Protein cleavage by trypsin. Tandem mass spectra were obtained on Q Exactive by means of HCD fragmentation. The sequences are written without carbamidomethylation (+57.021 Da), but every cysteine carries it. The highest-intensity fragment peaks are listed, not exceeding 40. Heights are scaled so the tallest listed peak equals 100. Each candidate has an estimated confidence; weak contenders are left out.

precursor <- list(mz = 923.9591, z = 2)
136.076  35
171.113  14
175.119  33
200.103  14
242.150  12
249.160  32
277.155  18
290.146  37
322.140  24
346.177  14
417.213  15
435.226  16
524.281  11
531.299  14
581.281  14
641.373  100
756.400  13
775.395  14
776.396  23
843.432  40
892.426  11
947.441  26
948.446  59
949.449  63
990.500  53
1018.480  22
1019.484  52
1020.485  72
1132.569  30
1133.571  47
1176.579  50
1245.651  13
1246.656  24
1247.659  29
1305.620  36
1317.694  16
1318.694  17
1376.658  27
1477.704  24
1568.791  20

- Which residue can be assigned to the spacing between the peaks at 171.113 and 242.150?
  Here the gap is 71.037, a match for alanine (A) with its residue mass of 71.037.

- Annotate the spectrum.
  {"y1 +R": 175.119, "y6": 641.373, "y7 +D": 756.400, "y8 +S": 843.432, "y9 +F": 990.500, "y10 +W": 1176.579, "y11 +E": 1305.620, "y12 +A": 1376.658, "y13 +T": 1477.704, "b2 +GL": 171.113, "b3 +A": 242.150, "b6-H2O": 524.281}

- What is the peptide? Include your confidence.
  - GLAQTAEWFSDPANLAR [confident]

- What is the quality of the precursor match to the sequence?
  The m/z should be 923.9578 in theory, so the error is +1.5 ppm.

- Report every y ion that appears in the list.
  y1, y6, y7, y8, y9, y10, y11, y12 and y13.

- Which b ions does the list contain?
  b2 and b3.

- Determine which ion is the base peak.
  m/z 641.373 = y6; the last 6 residues (PANLAR), charge 1+.